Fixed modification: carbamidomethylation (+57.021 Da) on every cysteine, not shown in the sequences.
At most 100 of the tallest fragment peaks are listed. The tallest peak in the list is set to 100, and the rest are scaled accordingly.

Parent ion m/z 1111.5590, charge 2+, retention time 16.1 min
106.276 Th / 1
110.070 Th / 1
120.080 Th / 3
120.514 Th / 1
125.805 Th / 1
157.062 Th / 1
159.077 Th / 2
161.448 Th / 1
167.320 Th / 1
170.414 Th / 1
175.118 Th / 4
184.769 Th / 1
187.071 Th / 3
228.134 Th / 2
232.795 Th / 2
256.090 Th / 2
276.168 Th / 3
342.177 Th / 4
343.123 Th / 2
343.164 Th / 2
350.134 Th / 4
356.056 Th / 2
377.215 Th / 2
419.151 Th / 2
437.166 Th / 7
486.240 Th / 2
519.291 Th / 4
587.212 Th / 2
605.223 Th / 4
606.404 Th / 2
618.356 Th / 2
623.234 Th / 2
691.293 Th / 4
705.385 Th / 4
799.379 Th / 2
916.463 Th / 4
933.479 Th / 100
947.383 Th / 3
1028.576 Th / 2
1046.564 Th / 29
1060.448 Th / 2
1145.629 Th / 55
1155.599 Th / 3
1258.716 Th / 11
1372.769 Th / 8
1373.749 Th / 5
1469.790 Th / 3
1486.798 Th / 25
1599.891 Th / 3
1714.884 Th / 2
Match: GESSFDINNIVIPMSVAATTR - almost certain
Chemical formula: C95H156N26O33S | Calculated monoisotopic mass: 2221.1049 Da | Precursor error: -0.6 ppm | Share of listed intensity explained: 89% | Order taken from the database: G1-E2, S3-F5, P13-M14
Marked peaks: y1 175.12; y2 276.17; y3 377.22; y5 519.29; y6 618.36; y7 705.39; y9 933.48; y10 1046.56; y11 1145.63; y12 1258.72; y13 1372.77; y14 1486.80; y15 1599.89; y16 1714.88; b2 187.07; b6 623.23; y9-NH3 916.46; y14-NH3 1469.79; b3-H2O 256.09; b4-H2O 343.12; b6-H2O 605.22; b9-NH3 947.38; b10-NH3 1060.45; a2 159.08; IN internal 228.13; INN internal 342.18; SFD internal 350.13; SSFD internal 437.17; PMSVA internal 486.24; imm F 120.08

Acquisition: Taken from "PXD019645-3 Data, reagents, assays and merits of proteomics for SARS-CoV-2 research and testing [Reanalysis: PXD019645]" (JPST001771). Sample conditions: material: cells. enzyme=trypsin. Acquisition instrument: Orbitrap Fusion Lumos.